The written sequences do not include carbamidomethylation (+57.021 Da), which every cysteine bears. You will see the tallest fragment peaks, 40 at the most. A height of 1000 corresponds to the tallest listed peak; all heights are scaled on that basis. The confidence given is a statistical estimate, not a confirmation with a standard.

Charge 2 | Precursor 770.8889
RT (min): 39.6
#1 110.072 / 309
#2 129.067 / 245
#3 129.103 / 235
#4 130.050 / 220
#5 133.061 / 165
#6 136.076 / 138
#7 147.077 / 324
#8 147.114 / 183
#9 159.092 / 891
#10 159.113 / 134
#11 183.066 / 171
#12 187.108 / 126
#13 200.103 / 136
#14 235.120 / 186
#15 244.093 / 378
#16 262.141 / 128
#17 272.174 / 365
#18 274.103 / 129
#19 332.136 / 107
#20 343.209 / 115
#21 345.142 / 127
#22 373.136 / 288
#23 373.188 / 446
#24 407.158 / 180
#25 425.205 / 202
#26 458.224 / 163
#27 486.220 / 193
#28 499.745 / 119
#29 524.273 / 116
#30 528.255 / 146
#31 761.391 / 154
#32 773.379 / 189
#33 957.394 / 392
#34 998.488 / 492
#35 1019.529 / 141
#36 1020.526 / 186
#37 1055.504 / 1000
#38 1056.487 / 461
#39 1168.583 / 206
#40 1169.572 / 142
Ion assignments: 272.174 (y2); 343.209 (y3); 773.379 (y7); 998.488 (y9); 499.745 (y9 2+); 1055.504 (y10); 528.255 (y10 2+); 1168.583 (y11); 187.108 (b2); 373.188 (b3); 159.113 (a2); 159.092 (immonium W)
Shortlist:
- SVWLGPQCGNVAPR, 99%
Mass error: +1.0 ppm | Intensity explained: 42% | Observed mass: 1539.763 Da | Order not fixed by the main ion series: S1-V2, P6-Q7, C8-V11, P13-R14

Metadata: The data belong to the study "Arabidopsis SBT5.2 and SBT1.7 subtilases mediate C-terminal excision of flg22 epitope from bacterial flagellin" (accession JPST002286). Sample details: organism: Arabidopsis thaliana; strain: Columbia; material: submerged culture medium; genotype: wild type; medium: B5 liquid medium with 1% sucrose; extract: Lys-C/trypsin digest. Proteolytic enzyme: trypsin. Fragment spectra were generated by HCD and measured on Q Exactive.